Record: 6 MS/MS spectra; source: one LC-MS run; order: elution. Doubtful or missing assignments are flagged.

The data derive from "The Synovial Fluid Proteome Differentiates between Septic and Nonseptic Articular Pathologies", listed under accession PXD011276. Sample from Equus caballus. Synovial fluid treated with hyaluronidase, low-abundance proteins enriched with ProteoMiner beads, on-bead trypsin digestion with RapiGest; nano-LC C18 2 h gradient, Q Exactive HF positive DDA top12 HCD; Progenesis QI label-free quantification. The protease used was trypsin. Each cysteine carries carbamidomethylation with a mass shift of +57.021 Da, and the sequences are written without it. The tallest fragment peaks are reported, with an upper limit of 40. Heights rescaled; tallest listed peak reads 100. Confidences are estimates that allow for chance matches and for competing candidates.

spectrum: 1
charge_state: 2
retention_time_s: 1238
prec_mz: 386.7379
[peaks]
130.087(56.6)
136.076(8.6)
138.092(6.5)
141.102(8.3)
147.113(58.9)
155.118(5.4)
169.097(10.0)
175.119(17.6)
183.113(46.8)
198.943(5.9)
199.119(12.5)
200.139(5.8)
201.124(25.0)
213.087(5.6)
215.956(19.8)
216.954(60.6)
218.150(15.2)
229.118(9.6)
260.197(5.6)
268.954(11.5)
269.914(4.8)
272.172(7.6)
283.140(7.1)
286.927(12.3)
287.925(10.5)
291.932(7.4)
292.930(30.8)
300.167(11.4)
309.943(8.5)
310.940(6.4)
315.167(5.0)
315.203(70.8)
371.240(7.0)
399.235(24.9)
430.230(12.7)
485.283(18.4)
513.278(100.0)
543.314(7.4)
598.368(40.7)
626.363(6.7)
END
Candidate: not identified

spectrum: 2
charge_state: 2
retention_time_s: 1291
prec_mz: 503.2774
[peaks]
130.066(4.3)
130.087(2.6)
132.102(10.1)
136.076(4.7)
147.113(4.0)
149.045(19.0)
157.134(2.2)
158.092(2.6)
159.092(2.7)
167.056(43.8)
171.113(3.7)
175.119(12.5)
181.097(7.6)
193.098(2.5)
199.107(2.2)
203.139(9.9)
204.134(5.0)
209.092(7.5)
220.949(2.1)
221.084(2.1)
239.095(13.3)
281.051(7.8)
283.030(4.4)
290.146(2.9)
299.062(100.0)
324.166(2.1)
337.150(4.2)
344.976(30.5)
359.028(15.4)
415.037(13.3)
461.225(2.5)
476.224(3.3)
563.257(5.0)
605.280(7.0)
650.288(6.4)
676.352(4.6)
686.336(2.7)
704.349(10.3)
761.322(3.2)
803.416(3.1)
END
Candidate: unidentified

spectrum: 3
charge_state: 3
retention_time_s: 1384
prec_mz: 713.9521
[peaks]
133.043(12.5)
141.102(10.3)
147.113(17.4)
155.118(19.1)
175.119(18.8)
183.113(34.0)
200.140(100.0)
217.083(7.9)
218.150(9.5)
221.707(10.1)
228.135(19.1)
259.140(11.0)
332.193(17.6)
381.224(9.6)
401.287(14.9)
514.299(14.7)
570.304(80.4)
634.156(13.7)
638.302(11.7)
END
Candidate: no reliable match

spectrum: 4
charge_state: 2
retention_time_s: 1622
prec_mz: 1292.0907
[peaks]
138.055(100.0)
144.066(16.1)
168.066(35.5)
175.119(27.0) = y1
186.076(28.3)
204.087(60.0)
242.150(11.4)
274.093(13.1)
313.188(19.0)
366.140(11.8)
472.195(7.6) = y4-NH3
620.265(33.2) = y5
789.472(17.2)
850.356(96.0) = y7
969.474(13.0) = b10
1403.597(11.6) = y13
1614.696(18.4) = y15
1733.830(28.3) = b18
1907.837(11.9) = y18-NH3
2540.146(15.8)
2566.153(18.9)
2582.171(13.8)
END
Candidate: NPGTSTTPGRPNPGGVQDTEMGPCR
ID confidence: weak, 60%

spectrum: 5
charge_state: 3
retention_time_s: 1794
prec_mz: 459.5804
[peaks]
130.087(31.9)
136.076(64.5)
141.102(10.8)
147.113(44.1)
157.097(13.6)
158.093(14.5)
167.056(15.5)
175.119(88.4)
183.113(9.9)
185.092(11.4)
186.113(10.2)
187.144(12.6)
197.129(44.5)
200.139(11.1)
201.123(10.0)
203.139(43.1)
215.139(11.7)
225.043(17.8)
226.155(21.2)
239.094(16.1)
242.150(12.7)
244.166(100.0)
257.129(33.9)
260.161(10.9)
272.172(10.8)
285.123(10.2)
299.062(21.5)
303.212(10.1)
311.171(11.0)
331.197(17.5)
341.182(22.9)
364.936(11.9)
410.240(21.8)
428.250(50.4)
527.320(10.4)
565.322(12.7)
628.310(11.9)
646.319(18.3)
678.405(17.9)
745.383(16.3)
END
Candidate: unknown

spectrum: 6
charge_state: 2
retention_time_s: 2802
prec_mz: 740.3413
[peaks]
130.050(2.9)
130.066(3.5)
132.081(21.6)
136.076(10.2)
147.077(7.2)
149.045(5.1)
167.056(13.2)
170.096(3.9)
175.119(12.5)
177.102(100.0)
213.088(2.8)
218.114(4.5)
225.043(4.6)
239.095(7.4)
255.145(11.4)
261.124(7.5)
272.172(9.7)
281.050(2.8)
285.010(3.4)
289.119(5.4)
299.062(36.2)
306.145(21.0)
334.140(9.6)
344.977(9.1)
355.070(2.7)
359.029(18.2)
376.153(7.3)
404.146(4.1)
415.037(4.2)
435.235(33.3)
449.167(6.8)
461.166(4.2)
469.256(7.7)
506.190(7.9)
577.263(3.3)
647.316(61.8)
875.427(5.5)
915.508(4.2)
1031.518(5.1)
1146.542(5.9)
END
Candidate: no peptide assigned